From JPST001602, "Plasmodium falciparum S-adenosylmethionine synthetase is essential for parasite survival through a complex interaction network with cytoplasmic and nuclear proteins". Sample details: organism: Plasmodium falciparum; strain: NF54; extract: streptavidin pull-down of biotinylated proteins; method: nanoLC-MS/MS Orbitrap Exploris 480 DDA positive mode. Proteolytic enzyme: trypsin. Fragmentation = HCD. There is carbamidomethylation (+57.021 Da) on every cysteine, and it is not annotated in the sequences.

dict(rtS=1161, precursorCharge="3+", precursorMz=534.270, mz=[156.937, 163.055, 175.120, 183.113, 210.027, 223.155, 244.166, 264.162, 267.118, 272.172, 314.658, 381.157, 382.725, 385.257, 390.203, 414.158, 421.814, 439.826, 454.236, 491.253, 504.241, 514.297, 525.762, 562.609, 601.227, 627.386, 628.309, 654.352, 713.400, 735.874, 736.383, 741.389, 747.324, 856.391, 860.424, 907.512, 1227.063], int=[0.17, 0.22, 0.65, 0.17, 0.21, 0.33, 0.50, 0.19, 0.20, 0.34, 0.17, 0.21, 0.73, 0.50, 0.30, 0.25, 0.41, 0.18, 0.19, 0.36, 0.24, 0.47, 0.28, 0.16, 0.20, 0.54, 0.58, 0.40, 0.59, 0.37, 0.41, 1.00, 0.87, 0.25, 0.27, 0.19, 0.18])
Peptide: IDRENLLNENNEK (prob. 90%)
Modified residues: none; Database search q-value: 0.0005; Precursor neutral mass: 1599.788 Da; Residues whose order the peaks leave open: I1-N5, N8-E9, N11-K13
Annotation:
* 390.203 = y3
* 504.241 = y4
* 747.324 = y6
* 860.424 = y7
* 628.309 = b5
* 314.658 = b5++
* 741.389 = b6
* 713.400 = a6